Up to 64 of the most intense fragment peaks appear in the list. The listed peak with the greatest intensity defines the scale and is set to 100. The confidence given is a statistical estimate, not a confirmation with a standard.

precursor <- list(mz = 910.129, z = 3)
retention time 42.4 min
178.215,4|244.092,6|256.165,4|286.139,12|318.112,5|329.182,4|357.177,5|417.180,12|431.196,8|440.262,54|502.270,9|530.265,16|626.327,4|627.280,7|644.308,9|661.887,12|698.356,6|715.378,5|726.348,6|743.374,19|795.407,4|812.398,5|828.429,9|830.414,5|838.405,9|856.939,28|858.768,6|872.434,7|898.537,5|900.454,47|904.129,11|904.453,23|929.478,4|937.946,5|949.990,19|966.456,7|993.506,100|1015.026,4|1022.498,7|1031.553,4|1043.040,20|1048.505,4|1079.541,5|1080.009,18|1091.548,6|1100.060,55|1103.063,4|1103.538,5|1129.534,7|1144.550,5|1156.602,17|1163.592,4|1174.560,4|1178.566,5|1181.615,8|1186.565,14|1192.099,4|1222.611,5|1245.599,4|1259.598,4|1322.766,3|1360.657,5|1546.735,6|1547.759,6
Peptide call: VGEMINVSVSGPSLLAAHGAPDADPAPR, secure, 99%
Chemical formula: C117H190N34O39S
Theoretical neutral mass: 2727.3650 Da
Matched intensity: 74%
Cleavages seen: 15 of 27
Measured neutral mass: 2727.365 Da
Stretches of unproven order: V1-E3, P12-L15, A17-H18, G19-A20, P21-D22, A23-D24, P25-R28
Peak assignments:
178.215,4 unknown|244.092,6 unknown|256.165,4 int LAA|286.139,12 b3|318.112,5 int GEM|329.182,4 unknown|357.177,5 unknown|417.180,12 b4|431.196,8 int GEMI|440.262,54 y4|502.270,9 a5|530.265,16 b5|626.327,4 y6|627.280,7 b6-NH3|644.308,9 b6|661.887,12 unknown|698.356,6 unknown|715.378,5 a7|726.348,6 b7-NH3|743.374,19 b7|795.407,4 unknown|812.398,5 b8-H2O|828.429,9 y17²⁺|830.414,5 b8|838.405,9 y8|856.939,28 y18²⁺|858.768,6 unknown|872.434,7 unknown|898.537,5 unknown|900.454,47 y19²⁺|904.129,11 p-H2O³⁺|904.453,23 p-NH3³⁺|929.478,4 b9|937.946,5 unknown|949.990,19 y20²⁺|966.456,7 y10|993.506,100 y21²⁺|1015.026,4 unknown|1022.498,7 unknown|1031.553,4 unknown|1043.040,20 y22²⁺|1048.505,4 unknown|1079.541,5 unknown|1080.009,18 unknown|1091.548,6 y23-NH3²⁺|1100.060,55 y23²⁺|1103.063,4 unknown|1103.538,5 unknown|1129.534,7 unknown|1144.550,5 unknown|1156.602,17 y24²⁺|1163.592,4 unknown|1174.560,4 y12|1178.566,5 unknown|1181.615,8 unknown|1186.565,14 unknown|1192.099,4 unknown|1222.611,5 unknown|1245.599,4 y13|1259.598,4 unknown|1322.766,3 unknown|1360.657,5 unknown|1546.735,6 unknown|1547.759,6 unknown

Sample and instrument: The sample: run type: standard. Spectra were acquired by HCD fragmentation. The peptides are synthetic standards.